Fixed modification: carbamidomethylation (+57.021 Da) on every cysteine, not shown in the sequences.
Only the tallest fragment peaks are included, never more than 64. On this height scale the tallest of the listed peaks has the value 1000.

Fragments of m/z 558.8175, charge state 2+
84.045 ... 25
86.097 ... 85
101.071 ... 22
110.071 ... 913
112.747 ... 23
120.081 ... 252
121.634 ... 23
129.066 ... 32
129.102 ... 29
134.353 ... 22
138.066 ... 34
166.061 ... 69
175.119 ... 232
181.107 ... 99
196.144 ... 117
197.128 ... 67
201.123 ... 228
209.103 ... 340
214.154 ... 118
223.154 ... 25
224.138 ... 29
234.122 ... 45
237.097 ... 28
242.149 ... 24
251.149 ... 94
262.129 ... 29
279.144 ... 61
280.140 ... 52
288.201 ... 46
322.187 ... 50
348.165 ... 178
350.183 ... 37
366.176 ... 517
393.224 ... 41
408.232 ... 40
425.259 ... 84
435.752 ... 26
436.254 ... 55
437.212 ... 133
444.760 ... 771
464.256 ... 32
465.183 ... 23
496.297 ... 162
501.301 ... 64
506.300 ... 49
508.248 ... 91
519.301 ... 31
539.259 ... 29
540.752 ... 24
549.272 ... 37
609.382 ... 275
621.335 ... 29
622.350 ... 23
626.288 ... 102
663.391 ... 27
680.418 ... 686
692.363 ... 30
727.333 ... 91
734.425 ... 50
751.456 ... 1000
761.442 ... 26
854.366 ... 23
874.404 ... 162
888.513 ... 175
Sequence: DIHAALAHIR
Probability: 0.99
Mods: none
Elemental formula: C49H81N17O13
Monoisotopic mass: 1115.6200 Da
Share of listed intensity explained: 78%
Bond coverage: 9 of 9
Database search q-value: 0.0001
Species: Aspergillus brasiliensis
Observed mass: 1115.620 Da
Residues whose order the peaks leave open: none
Annotated peaks: 86.097 (immonium L/I), 110.071 (immonium H), 175.119 (y1), 181.107 (internal HA-CO), 201.123 (a2), 209.103 (internal HA), 223.154 (internal IH-CO), 251.149 (internal IH), 280.140 (internal HAA), 288.201 (y2), 322.187 (internal IHA), 348.165 (b3-H2O), 366.176 (b3), 393.224 (internal IHAA), 408.232 (y3-NH3), 425.259 (y3), 437.212 (b4), 444.760 (y8²⁺), 496.297 (y4), 501.301 (y9²⁺), 508.248 (b5), 609.382 (y5), 621.335 (b6), 663.391 (y6-NH3), 680.418 (y6), 692.363 (b7), 734.425 (y7-NH3), 751.456 (y7), 888.513 (y8)

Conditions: The material is from Aspergillus brasiliensis CBS 101740. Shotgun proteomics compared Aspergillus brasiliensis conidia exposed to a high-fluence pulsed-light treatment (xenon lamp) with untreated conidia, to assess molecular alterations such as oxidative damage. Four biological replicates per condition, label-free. Recorded for this sample: strain: CBS 101740; material: conidia; treatment: untreated control; dose: 0 J/cm2. The digesting enzyme was trypsin. The data come from Q Exactive HF.